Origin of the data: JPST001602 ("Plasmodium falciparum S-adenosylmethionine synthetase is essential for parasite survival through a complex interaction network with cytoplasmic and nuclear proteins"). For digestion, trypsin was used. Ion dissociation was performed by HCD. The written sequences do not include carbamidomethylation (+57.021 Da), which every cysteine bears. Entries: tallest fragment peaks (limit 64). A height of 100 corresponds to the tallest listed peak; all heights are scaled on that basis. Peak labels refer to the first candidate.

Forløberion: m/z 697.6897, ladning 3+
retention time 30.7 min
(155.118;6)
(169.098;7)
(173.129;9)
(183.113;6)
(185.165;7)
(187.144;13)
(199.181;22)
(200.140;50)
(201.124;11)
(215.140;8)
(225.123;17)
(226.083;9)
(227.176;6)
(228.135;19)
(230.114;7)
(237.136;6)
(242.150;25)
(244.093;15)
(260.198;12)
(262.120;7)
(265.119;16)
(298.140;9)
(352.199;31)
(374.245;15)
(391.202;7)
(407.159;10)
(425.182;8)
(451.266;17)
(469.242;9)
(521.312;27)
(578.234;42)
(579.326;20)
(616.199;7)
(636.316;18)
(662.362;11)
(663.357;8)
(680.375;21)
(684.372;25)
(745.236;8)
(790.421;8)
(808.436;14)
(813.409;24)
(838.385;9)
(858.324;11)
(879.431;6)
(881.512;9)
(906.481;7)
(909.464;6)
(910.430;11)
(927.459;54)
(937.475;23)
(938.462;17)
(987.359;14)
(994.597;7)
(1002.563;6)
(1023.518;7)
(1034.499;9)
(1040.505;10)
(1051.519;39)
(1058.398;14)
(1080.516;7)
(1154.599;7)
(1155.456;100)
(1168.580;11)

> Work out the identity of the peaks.
260.198 [y2+] | 374.245 [y3+] | 521.312 [y4+] | 684.372 [y5+] | 813.409 [y6+] | 927.459 [y7+] | 1154.599 [y9+] | 215.140 [b2+] | 352.199 [b3+] | 451.266 [b4+] | 579.326 [b5+] | 680.375 [b6+] | 808.436 [b7+] | 937.475 [b8+] | 469.242 [b8++] | 1051.519 [b9+] | 909.464 [y7-H2O+] | 910.430 [y7-NH3+] | 1023.518 [y8-NH3+] | 662.362 [b6-H2O+] | 663.357 [b6-NH3+] | 790.421 [b7-H2O+] | 1034.499 [b9-NH3+] | 187.144 [a2+] | 200.140 [int(VQ-CO)] | 226.083 [int(EN-H2O)] | 228.135 [int(VQ)] | 230.114 [int(QT)] | 237.136 [int(HV)] | 244.093 [int(EN)] | 262.120 [int(FN)] | 407.159 [int(NEY)] | 425.182 [int(YFN)]

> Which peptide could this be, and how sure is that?
TIHVQTQENINEYFNIK (0.99)

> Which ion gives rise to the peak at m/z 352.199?
The peak at m/z 352.199 is assigned to b3+, which represents the first 3 residues (TIH), charge 1+.

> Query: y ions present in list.
y2, y3, y4, y5, y6, y7 and y9.

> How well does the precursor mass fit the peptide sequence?
The calculated m/z is 697.6884, so the error is +1.9 ppm.